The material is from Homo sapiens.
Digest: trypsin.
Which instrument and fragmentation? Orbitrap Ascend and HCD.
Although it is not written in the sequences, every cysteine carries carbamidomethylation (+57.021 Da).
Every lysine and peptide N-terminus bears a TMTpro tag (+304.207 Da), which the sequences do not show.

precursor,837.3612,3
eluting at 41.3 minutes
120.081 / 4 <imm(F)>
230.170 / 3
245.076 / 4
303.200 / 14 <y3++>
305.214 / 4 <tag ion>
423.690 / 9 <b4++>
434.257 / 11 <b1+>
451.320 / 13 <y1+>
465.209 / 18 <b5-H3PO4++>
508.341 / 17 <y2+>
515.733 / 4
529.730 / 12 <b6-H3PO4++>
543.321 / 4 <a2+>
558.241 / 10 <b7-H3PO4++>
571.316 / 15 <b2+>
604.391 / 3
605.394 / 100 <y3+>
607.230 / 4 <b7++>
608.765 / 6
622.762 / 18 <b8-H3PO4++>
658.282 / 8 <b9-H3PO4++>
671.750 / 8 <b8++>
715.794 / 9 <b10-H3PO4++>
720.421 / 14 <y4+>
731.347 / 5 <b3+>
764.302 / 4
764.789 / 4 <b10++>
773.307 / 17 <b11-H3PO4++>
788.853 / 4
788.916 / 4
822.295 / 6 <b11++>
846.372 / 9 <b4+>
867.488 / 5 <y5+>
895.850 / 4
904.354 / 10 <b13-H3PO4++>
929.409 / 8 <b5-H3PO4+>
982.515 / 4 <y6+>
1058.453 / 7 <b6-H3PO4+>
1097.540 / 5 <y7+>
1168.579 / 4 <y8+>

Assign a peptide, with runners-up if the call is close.
EHCDT[Phospho]EGEADDFDPGK [0.99]

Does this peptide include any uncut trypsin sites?
None were missed.

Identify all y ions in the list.
y1, y2, y3, y4, y5, y6, y7 and y8.